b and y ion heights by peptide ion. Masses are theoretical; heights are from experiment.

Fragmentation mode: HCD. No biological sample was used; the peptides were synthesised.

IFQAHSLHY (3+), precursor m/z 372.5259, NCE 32
182.081 Th / 18 (y1)
261.160 Th / 2 (b2)
319.140 Th / 100 (y2)
328.661 Th / 21 (y5++)
364.180 Th / 8 (y6++)
428.209 Th / 4 (y7++)
432.224 Th / 12 (y3)
501.743 Th / 5 (y8++)
519.256 Th / 34 (y4)
656.315 Th / 23 (y5)
684.346 Th / 8 (b6)
727.352 Th / 30 (y6)
855.411 Th / 2 (y7)

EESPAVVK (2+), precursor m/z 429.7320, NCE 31
147.113 Th / 48 (y1)
246.181 Th / 100 (y2)
257.173 Th / 98 (y5++)
259.092 Th / 19 (b2)
300.689 Th / 29 (y6++)
345.250 Th / 34 (y3)
416.287 Th / 39 (y4)
513.340 Th / 88 (y5)
600.372 Th / 70 (y6)
729.414 Th / 6 (y7)

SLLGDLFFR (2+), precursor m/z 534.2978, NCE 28
175.119 Th / 21 (y1)
201.123 Th / 85 (b2)
314.207 Th / 10 (b3)
434.240 Th / 11 (y7++)
469.256 Th / 18 (y3)
582.340 Th / 17 (y4)
697.367 Th / 12 (y5)
754.388 Th / 92 (y6)
867.472 Th / 100 (y7)

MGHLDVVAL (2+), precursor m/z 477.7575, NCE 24
132.102 Th / 65 (y1)
203.139 Th / 74 (y2)
302.207 Th / 3 (y3)
326.128 Th / 3 (b3)
376.692 Th / 12 (b7++)
412.210 Th / 10 (b8++)
439.212 Th / 3 (b4)
554.239 Th / 8 (b5)
653.308 Th / 50 (b6)
752.376 Th / 100 (b7)
823.413 Th / 82 (b8)

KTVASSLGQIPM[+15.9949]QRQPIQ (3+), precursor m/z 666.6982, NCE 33
147.076 Th / 100 (y1)
230.150 Th / 5 (b2)
260.160 Th / 7 (y2)
329.218 Th / 8 (b3)
344.205 Th / 2 (b7++)
357.213 Th / 19 (y3)
372.716 Th / 10 (b8++)
400.255 Th / 13 (b4)
436.745 Th / 6 (b9++)
458.737 Th / 2 (y7++)
485.272 Th / 3 (y4)
487.287 Th / 10 (b5)
493.287 Th / 4 (b10++)
507.263 Th / 64 (y8++)
563.805 Th / 2 (y9++)
574.320 Th / 20 (b6)
615.332 Th / 1 (b12++)
641.373 Th / 9 (y5)
687.404 Th / 28 (b7)
744.425 Th / 16 (b8)
769.432 Th / 13 (y6)
821.441 Th / 19 (b15++)
869.967 Th / 3 (b16++)
872.484 Th / 73 (b9)
916.467 Th / 7 (y7)
926.509 Th / 4 (b17++)
985.568 Th / 18 (b10)
1013.520 Th / 56 (y8)
1126.604 Th / 2 (y9)

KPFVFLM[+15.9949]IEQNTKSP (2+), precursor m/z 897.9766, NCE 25
203.103 Th / 4 (y2)
226.155 Th / 7 (b2)
331.198 Th / 5 (y3)
373.223 Th / 2 (b3)
472.292 Th / 6 (b4)
619.360 Th / 4 (b5)
674.347 Th / 4 (y6)
682.358 Th / 2 (b11++)
732.444 Th / 4 (b6)
732.881 Th / 11 (b12++)
796.929 Th / 27 (b13++)
803.389 Th / 2 (y7)
840.445 Th / 100 (b14++)
879.480 Th / 2 (b7)
992.564 Th / 2 (b8)
1063.509 Th / 3 (y9)
1121.606 Th / 7 (b9)
1176.593 Th / 3 (y10)
1249.665 Th / 3 (b10)
1323.661 Th / 3 (y11)
1363.708 Th / 4 (b11)
1464.755 Th / 7 (b12)

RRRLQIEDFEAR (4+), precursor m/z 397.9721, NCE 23
175.119 Th / 4 (y1)
237.489 Th / 3 (b5+++)
246.156 Th / 39 (y2)
261.637 Th / 3 (y4++)
275.184 Th / 2 (b6+++)
318.198 Th / 23 (b7+++)
356.540 Th / 100 (b8+++)
375.199 Th / 33 (y3)
405.563 Th / 11 (b9+++)
448.577 Th / 32 (b10+++)
472.257 Th / 2 (b11+++)
476.794 Th / 2 (b7++)
478.260 Th / 1 (y11+++)
522.267 Th / 18 (y4)
534.307 Th / 29 (b8++)
607.841 Th / 19 (b9++)
637.294 Th / 12 (y5)
672.363 Th / 2 (b10++)
766.337 Th / 2 (y6)
879.421 Th / 1 (y7)

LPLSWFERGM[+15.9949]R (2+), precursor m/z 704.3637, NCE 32
175.119 Th / 97 (y1)
211.144 Th / 100 (b2)
324.228 Th / 19 (b3)
379.176 Th / 18 (y3)
411.260 Th / 19 (b4)
499.237 Th / 5 (y7++)
535.277 Th / 18 (y4)
542.753 Th / 10 (y8++)
597.340 Th / 9 (b5)
599.295 Th / 5 (y9++)
617.308 Th / 6 (b10++)
647.822 Th / 43 (y10++)
873.451 Th / 24 (b7)
997.467 Th / 5 (y7)
1029.552 Th / 14 (b8)
1084.499 Th / 7 (y8)
1233.609 Th / 10 (b10)

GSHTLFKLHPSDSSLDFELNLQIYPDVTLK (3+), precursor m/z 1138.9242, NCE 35
147.113 Th / 12 (y1)
260.197 Th / 13 (y2)
282.120 Th / 21 (b3)
361.245 Th / 28 (y3)
383.167 Th / 31 (b4)
460.313 Th / 23 (y4)
496.251 Th / 19 (b5)
643.320 Th / 17 (b6)
660.838 Th / 9 (b12++)
672.393 Th / 100 (y6)
747.870 Th / 6 (b14++)
771.415 Th / 14 (b7)
804.412 Th / 7 (b15++)
835.456 Th / 55 (y7)
861.926 Th / 36 (b16++)
884.499 Th / 17 (b8)
935.460 Th / 16 (b17++)
948.540 Th / 28 (y8)
999.981 Th / 34 (b18++)
1021.558 Th / 36 (b9)
1056.523 Th / 16 (b19++)
1076.599 Th / 22 (y9)
1113.545 Th / 14 (b20++)
1170.087 Th / 9 (b21++)
1189.683 Th / 13 (y10)
1303.726 Th / 18 (y11)
1416.810 Th / 8 (y12)
1722.845 Th / 7 (b16)

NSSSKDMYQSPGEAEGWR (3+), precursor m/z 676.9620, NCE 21
175.119 Th / 4 (y1)
202.082 Th / 14 (b2)
451.212 Th / 100 (y8++)
457.190 Th / 5 (b8++)
494.728 Th / 20 (y9++)
521.219 Th / 19 (b9++)
547.262 Th / 7 (y4)
564.735 Th / 19 (b10++)
618.299 Th / 11 (y5)
750.309 Th / 8 (b7)
804.363 Th / 12 (y7)
901.416 Th / 61 (y8)
913.372 Th / 11 (b8)
914.402 Th / 22 (y16++)
988.448 Th / 25 (y9)
1041.431 Th / 7 (b9)
1128.463 Th / 15 (b10)

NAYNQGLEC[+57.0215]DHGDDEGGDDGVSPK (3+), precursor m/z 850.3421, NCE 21
186.087 Th / 47 (b2)
244.166 Th / 7 (y2)
331.198 Th / 7 (y3)
349.151 Th / 51 (b3)
463.194 Th / 15 (b4)
487.287 Th / 6 (y5)
591.252 Th / 19 (b5)
602.314 Th / 4 (y6)
648.274 Th / 3 (b6)
651.762 Th / 1 (b11++)
692.784 Th / 6 (y14++)
717.341 Th / 1 (y7)
737.786 Th / 2 (b13++)
750.298 Th / 6 (y15++)
761.358 Th / 4 (b7)
774.363 Th / 1 (y8)
795.300 Th / 3 (b14++)
830.313 Th / 21 (y16++)
831.384 Th / 10 (y9)
859.821 Th / 3 (b15++)
890.400 Th / 3 (b8)
894.834 Th / 35 (y17++)
951.376 Th / 16 (y18++)
960.427 Th / 4 (y10)
974.356 Th / 1 (b18++)
979.887 Th / 87 (y19++)
1043.916 Th / 29 (y20++)
1075.454 Th / 3 (y11)
1100.938 Th / 100 (y21++)
1109.914 Th / 1 (b21++)
1165.458 Th / 2 (b10)
1182.469 Th / 69 (y22++)
1217.988 Th / 2 (y23++)
1247.502 Th / 3 (y13)